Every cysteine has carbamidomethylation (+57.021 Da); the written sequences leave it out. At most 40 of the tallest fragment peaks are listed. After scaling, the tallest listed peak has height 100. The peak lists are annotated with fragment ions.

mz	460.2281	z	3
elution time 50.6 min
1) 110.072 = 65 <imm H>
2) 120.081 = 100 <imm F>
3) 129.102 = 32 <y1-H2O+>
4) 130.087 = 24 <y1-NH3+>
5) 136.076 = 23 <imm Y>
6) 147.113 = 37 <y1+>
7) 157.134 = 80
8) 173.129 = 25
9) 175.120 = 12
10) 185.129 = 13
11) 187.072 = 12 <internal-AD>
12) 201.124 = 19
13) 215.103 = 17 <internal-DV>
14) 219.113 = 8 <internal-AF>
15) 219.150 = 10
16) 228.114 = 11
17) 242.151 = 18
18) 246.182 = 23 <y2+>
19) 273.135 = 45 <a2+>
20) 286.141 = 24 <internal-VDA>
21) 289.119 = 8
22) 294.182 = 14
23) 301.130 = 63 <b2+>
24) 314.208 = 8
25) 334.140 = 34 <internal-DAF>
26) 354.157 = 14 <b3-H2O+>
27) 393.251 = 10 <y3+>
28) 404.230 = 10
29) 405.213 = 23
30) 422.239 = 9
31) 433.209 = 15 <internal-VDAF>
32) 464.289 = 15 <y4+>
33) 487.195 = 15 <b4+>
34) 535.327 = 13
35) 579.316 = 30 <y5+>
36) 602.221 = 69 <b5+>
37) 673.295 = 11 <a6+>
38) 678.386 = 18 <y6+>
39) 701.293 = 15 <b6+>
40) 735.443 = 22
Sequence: HYADDVVDAFVK (confidence 99%)
Calculated mass: 1377.6565 Da | Precursor mass error: +4.3 ppm | Bond coverage: 9 of 11 | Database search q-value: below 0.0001 | Source protein: Oxaloacetate decarboxylase alpha subunit (HMPREF9195_00923, A0AA87TF37) | Position in protein: 93-104

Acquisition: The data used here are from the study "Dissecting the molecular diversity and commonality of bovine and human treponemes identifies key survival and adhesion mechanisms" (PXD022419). Sample details: material: cell pellet. The proteins had been digested by trypsin. Spectra were acquired on Q Exactive.